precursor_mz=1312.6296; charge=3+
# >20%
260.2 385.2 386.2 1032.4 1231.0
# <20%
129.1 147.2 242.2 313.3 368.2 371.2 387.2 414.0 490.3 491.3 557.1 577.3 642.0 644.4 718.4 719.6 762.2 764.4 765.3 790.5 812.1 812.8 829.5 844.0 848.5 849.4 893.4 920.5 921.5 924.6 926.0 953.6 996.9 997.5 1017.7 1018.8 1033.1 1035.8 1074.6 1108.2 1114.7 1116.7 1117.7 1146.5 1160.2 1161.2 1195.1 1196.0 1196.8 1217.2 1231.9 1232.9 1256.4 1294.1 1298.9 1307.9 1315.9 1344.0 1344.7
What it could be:
1) RIDPETGEVREPAATPQGSAPASAAPETGGDSDEVTELK (confidence 90%)
Mods: none | Monoisotopic mass: 3934.8668 Da | Precursor mass error: +0.0 ppm | Explained intensity: 53% | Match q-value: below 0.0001 | From protein: Protein GrpE (grpE, A0QQC9) | Precursor neutral mass: 3934.867 Da
Interpreted peaks: a1 or y1-H2O at 129.1, y1 at 147.2, y2 at 260.2, b3-NH3 at 368.2, y3-H2O at 371.2, b3 at 385.2, b3 isotope at 386.2, y4 at 490.3, y4 isotope at 491.3, b10++ at 577.3, b11++ at 642.0, y6 at 718.4, y6 isotope at 719.6, b15++ at 812.1, y8 at 920.5, y8 isotope at 921.5, b17++ at 924.6, b9 at 997.5, b20++ at 1032.4, y10-H2O at 1074.6, b24++ at 1195.1, b25++ at 1231.0

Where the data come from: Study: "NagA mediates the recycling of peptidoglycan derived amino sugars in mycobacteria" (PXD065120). Material from Mycolicibacterium smegmatis was analysed. Sample conditions: material: whole cells; medium: Middlebrook 7H9; time: mid-exponential phase (OD600 0.8); genotype: nagA deletion mutant. Peptides were produced with trypsin as the protease. Acquisition was done on Orbitrap Fusion. The fragment scans are low resolution (about ±0.5 m/z).